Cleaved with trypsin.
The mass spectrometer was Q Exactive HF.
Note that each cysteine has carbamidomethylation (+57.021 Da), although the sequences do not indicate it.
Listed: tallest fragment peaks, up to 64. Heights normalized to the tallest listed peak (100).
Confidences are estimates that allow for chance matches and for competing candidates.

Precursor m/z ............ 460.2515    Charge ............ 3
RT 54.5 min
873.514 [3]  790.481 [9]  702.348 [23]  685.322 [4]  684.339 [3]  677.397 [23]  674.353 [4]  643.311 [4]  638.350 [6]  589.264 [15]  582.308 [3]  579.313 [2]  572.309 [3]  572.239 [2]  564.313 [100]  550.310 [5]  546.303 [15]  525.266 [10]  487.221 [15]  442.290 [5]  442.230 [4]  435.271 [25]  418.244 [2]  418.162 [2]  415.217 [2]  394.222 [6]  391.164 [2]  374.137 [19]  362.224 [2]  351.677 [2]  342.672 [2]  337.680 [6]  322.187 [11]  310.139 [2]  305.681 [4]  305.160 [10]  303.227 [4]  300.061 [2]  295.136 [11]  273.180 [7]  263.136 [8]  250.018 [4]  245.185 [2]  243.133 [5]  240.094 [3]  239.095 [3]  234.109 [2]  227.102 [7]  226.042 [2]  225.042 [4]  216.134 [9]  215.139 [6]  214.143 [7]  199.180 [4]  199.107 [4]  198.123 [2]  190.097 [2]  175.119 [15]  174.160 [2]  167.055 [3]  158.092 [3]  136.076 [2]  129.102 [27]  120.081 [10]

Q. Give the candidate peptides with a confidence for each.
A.
1. SKPEM[Oxidation]LIELFR (prob. 95%)

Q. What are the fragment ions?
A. {"y1+ +R": 175.119, "y2+ +F": 322.187, "y3+ +L": 435.271, "y4+ +E": 564.313, "y5+ +I": 677.397, "y6+ +L": 790.481, "y9++ +PEM[Oxidation]": 582.308, "b2+ +SK": 216.134, "b4+ +PE": 442.230, "b5+ +M[Oxidation]": 589.264, "b5++": 295.136, "b6+ +L": 702.348, "b6++": 351.677, "y1-NH3+": 158.092, "y2-NH3+": 305.160, "y3-NH3+": 418.244, "y4-H2O+": 546.303, "y7-CH4SO+": 873.514, "y8-NH3++": 525.266, "y9-CH4SO++": 550.310, "b2-H2O+": 198.123, "b2-NH3+": 199.107, "b5-NH3+": 572.239, "b6-CH4SO+": 638.350, "b6-H2O+": 684.339, "b6-NH3+": 685.322, "b6-H2O++": 342.672, "a6+": 674.353, "internal-IE-CO": 215.139, "internal-PE": 227.102, "internal-IE": 243.133, "internal-PEM[Oxidation]": 374.137, "internal-PEM[Oxidation]L": 487.221, "imm F": 120.081}